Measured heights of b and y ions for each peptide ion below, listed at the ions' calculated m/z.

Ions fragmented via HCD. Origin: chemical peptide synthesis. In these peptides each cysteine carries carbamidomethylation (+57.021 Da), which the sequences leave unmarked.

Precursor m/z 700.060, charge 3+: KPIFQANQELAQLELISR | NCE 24
175.119 70 (y1)
226.155 30 (b2)
262.151 360 (y2)
339.239 90 (b3)
365.727 50 (y6(2+))
375.235 310 (y3)
400.227 50 (b7(2+))
429.756 120 (y7(2+))
464.256 180 (b8(2+))
465.274 90 (y8(2+))
486.307 80 (b4)
488.319 390 (y4)
521.816 60 (y9(2+))
528.777 529 (b9(2+))
585.319 390 (b10(2+))
614.366 90 (b5)
617.362 999 (y5)
620.838 310 (b11(2+))
650.367 20 (y11(2+))
684.867 340 (b12(2+))
730.446 759 (y6)
741.409 210 (b13(2+))
742.907 20 (y13(2+))
799.446 80 (b7)
805.930 120 (b14(2+))
806.936 60 (y14(2+))
858.504 619 (y7)
862.473 50 (b15(2+))
919.015 20 (b16(2+))
927.505 90 (b8)
929.541 669 (y8)
1042.625 210 (y9)
1056.547 260 (b9)
1169.631 130 (b10)
1171.668 80 (y10)
1240.668 140 (b11)
1368.727 40 (b12)

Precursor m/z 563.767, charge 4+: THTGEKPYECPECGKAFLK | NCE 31
147.113 464 (y1)
239.114 999 (b2)
260.197 89 (y2)
340.162 125 (b3)
407.265 54 (y3)
412.228 196 (y7(2+))
457.722 54 (b8(2+))
478.302 107 (y4)
522.243 89 (b9(2+))
525.276 285 (y9(2+))
526.226 107 (b5)
533.583 446 (y13(3+))
602.259 375 (b10(2+))
605.291 214 (y10(2+))
606.397 36 (y5)
615.935 71 (b16(3+))
638.303 268 (y16(3+))
654.321 161 (b6)
663.419 214 (y6)
669.813 143 (y11(2+))
671.985 892 (y17(3+))
702.652 71 (b18(3+))
715.306 89 (b12(2+))
717.671 71 (y18(3+))
751.344 232 (y12(2+))
795.322 36 (b13(2+))
799.871 446 (y13(2+))
823.449 268 (y7)
823.832 71 (b14(2+))
887.880 54 (b15(2+))
952.492 54 (y8)
996.933 36 (b17(2+))
1049.545 250 (y9)
1209.575 36 (y10)
1338.618 36 (y11)

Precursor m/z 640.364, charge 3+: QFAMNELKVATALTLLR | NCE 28
175.119 110 (y1)
276.134 180 (b2)
288.203 90 (y2)
308.213 60 (y5(2+))
347.171 80 (b3)
394.255 30 (y7(2+))
401.287 150 (y3)
478.212 20 (b4)
502.335 669 (y4)
531.276 20 (b9(2+))
543.356 170 (y10(2+))
566.795 20 (b10(2+))
599.898 170 (y11(2+))
615.419 639 (y5)
617.318 30 (b11(2+))
664.419 100 (y12(2+))
686.456 559 (y6)
721.297 40 (b6)
721.440 490 (y13(2+))
786.961 420 (y14(2+))
787.504 999 (y7)
822.479 969 (y15(2+))
834.381 80 (b7)
858.541 779 (y8)
896.013 210 (y16(2+))
957.609 500 (y9)

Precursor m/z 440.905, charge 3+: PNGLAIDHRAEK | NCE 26
147.113 200 (y1)
212.103 220 (b2)
252.150 20 (y4(2+))
269.124 70 (b3)
320.680 979 (y5(2+))
347.193 30 (y3)
378.193 50 (y6(2+))
382.208 60 (b4)
434.735 110 (y7(2+))
453.246 100 (b5)
470.254 260 (y8(2+))
487.762 20 (b9(2+))
503.294 70 (y4)
526.796 90 (y9(2+))
555.307 649 (y10(2+))
566.330 30 (b6)
587.802 120 (b11(2+))
612.328 999 (y11(2+))
640.353 140 (y5)
681.357 160 (b7)
755.379 120 (y6)
868.464 60 (y7)
939.501 70 (y8)

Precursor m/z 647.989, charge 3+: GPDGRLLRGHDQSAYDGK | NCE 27
147.113 100 (y1)
204.134 669 (y2)
270.108 10 (b3)
319.161 80 (y3)
433.254 30 (b8(2+))
482.225 20 (y4)
530.294 20 (b10(2+))
587.807 300 (b11(2+))
640.294 20 (y6)
651.837 40 (b12(2+))
695.353 30 (b13(2+))
730.368 10 (y13(2+))
730.871 120 (b14(2+))
768.352 70 (y7)
812.403 130 (b15(2+))
869.916 999 (b16(2+))
898.427 170 (b17(2+))